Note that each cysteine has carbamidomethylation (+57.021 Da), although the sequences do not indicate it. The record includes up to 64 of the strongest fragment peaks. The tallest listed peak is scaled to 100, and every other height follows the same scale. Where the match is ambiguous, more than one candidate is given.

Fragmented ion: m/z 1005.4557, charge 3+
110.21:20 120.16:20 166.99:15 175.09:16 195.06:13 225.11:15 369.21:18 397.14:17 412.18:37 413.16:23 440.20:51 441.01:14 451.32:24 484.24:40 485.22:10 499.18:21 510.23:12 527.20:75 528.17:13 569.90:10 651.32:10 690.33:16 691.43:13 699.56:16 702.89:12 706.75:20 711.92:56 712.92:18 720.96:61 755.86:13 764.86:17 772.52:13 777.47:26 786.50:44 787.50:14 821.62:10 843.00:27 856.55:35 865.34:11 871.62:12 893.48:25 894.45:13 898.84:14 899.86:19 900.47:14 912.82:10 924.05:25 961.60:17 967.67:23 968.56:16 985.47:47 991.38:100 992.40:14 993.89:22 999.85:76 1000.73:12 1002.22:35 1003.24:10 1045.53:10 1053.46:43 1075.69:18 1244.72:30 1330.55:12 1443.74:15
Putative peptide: (+43.01)-AMGHSPAGLFGFSHMLGGYCGGQAEYLR 60%
Observed mass: 3013.345 Da
Peak assignments: 110.21 -> Imm-H; 120.16 -> Imm-F; 175.09 -> y1; 412.18 -> a4; 440.20 -> b4; 441.01 -> b4 M+1; 451.32 -> y3; 527.20 -> b5; 528.17 -> b5 M+1; 651.32 -> y5; 711.92 -> b14-H2O++; 720.96 -> b14++; 777.47 -> b15-H2O++; 786.50 -> b15++; 843.00 -> b16++; 856.55 -> y15++; 865.34 -> b9; 871.62 -> b17++; 893.48 -> y8; 894.45 -> y8 M+1; 899.86 -> y16++ or b18++; 924.05 -> y26+++; 967.67 -> y27+++; 999.85 -> precursor-H2O+++; 1002.22 -> y18++; 1053.46 -> y9; 1075.69 -> y19++; 1244.72 -> y23++; 1330.55 -> y12; 1443.74 -> y13

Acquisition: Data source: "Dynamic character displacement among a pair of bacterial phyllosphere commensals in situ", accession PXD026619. Species in the dataset: Rhizobium sp. Leaf68 and Sphingomonas sp. Leaf257. Peptides were produced with trypsin as the protease. Fragmentation by HCD; spectra measured on Orbitrap Fusion. Expect fragment mass errors of up to 0.5 m/z.